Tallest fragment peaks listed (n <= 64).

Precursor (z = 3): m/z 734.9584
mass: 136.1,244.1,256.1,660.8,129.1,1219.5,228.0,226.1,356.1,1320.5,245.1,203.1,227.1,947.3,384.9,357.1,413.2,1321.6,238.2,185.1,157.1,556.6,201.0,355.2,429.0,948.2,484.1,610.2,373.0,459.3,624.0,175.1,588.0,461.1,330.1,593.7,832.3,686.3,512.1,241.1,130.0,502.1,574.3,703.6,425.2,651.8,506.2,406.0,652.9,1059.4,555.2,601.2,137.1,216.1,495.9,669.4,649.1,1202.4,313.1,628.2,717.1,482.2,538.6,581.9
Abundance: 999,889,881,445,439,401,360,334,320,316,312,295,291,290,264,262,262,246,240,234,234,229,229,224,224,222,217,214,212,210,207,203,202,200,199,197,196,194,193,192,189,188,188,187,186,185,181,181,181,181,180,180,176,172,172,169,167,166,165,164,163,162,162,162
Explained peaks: y2+ +PK = 244.1, y4+ +SK = 459.3, y5+ +D = 574.3, y7+ +EE = 832.3, y8+ +D = 947.3, y10++ +SQ = 581.9, y11+ +G = 1219.5, y11++ = 610.2, y12+ +T = 1320.5, y12++ = 660.8, y1-H2O+ = 129.1, y2-H2O+ = 226.1, b2-H3PO4+ = 185.1, b3-H3PO4+ = 256.1, b4-H3PO4+ = 384.9, b10-H2O++ = 512.1, y8+ 13C = 948.2, y12+ 13C = 1321.6
Peptide: S[+79.9663]DAEEDGVTGSQDEEDSKPK [probable, 95%]
Modifications: phosphorylation on S1
Calculated monoisotopic mass: 2201.8485 Da
Source protein: Calnexin (Canx, P35564)
Organism: Mus musculus
Neutral mass: 2201.853 Da
Residues the ladder does not order: S1-V8, S11-Q12, S17-K18, P19-K20

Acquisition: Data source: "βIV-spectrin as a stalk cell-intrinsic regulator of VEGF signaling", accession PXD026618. Organism: Mus musculus. Sample conditions: material: endothelial cells; extract: phosphopeptide enrichment, TiO2. Spectra were acquired on Orbitrap Fusion Lumos. MS2 resolution: low (0.5 m/z tolerance).